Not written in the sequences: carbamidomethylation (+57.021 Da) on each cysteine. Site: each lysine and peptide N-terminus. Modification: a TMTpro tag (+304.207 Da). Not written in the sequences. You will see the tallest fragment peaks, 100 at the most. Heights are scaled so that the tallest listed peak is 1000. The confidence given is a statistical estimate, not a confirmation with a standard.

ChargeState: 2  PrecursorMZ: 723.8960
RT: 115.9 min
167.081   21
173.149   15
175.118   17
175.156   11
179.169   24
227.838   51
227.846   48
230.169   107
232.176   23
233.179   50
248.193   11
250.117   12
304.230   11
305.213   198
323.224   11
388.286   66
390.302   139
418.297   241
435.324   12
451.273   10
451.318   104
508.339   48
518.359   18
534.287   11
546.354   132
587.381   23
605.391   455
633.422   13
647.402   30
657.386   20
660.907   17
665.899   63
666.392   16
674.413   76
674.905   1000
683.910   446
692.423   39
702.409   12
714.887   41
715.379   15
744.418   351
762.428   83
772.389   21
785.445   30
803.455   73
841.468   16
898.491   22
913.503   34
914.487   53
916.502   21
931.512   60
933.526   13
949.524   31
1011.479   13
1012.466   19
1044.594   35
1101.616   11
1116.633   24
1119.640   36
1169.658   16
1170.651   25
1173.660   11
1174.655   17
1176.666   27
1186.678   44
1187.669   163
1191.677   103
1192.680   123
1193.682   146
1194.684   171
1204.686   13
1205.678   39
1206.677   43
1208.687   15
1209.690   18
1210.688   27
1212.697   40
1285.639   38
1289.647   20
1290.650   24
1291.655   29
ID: IQES[Phospho]PGK 99%
PTMs: phosphorylation on S4; Formula: C48[13C]14H106N11[15N]4O21P; Calculated monoisotopic mass: 1445.7776 Da; Mass error: -0.1 ppm; Source protein: DNA replication licensing factor MCM2 (MCM2, P49736); Neutral mass: 1445.777 Da; Residues whose order the peaks leave open: none
Annotation: 451.318 (y(1)); 508.339 (y(2)); 605.391 (y(3)); 772.389 (y(4)); 418.297 (b(1)); 546.354 (b(2)); 587.381 (y(3)-18); 674.413 (y(4)-98); 803.455 (y(5)-98); 931.512 (y(6)-98); 1011.479 (y(6)-18); 1012.466 (y(6)-17); 657.386 (b(3)-18); 744.418 (b(4)-98); 841.468 (b(5)-98); 898.491 (b(6)-98); 390.302 (a(1)); 518.359 (a(2)); 647.402 (a(3)); 674.905 (precursor-98(2+)); 714.887 (precursor-18(2+)); 715.379 (precursor-17(2+)); 305.213 (intact tag)

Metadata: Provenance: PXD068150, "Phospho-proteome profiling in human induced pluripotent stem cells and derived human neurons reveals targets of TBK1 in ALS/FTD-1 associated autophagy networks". Sample source (organism): Homo sapiens. Recorded for this sample: method: TMTpro 18-plex, Orbitrap HCD MS2. Protein cleavage by trypsin. Ions fragmented via HCD.